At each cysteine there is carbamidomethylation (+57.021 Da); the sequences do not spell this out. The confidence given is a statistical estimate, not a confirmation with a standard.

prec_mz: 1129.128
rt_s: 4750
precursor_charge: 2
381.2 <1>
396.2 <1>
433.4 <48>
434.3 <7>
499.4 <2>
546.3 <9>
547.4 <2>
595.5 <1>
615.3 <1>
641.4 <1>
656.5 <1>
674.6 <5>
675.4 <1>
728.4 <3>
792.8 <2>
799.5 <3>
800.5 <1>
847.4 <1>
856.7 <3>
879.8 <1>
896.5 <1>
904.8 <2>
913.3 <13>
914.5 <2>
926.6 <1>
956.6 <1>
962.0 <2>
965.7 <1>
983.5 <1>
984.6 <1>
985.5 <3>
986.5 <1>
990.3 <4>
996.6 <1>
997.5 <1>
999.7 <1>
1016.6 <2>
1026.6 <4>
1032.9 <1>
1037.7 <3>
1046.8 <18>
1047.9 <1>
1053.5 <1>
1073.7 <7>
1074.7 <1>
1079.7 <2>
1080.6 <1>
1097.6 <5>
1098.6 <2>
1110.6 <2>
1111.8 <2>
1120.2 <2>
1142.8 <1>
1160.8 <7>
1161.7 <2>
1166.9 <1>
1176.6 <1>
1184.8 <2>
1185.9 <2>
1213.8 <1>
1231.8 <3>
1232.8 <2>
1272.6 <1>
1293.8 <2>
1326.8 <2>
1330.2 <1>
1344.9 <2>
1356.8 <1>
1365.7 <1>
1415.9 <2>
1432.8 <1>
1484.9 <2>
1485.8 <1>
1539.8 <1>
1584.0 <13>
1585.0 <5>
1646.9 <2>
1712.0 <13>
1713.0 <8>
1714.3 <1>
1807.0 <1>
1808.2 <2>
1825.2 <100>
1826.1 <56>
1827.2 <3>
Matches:
- ALTNVITEALASGDKVQLPGLF (prob. 99%)
Elemental formula: C102H169N25O32
Theoretical neutral mass: 2256.2365 Da
From protein: DNA-binding protein HU (H641_07015, U1EWB4)
Measured neutral mass: 2256.241 Da
Residues the ladder does not order: A1-L10, G13-V16, P19-G20
Ions assigned:
* 1825.2 = b(18)
* 1826.1 = b(18) isotope
* 433.4 = y(4)
* 1046.8 = b(21)++
* 1584.0 = b(16)
* 913.3 = b(18)++
* 1712.0 = b(17)
* 546.3 = y(5)
* 1713.0 = b(17) isotope
* 1073.7 = y(10)
* 1160.8 = y(11)
* 434.3 = y(4) isotope
* 674.6 = y(6)
* 1097.6 = b(11)
* 1585.0 = b(16) isotope
* 990.3 = b(20)++
* 1026.6 = b(10)
* 1231.8 = y(12)
* 856.7 = b(17)++
* 1098.6 = b(11) isotope
* 1161.7 = y(11) isotope
* 1184.8 = b(12)
* 547.4 = y(5) isotope
* 1185.9 = b(12) isotope
* 1232.8 = y(12) isotope
* 1074.7 = y(10) isotope
* 675.4 = y(6) isotope

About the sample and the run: organism=Cutibacterium granulosum DSM 20700. Digestion of the proteins employed trypsin. Acquired on Orbitrap Fusion Lumos with CID. Low-resolution MS/MS; allow 0.5 m/z on fragment masses.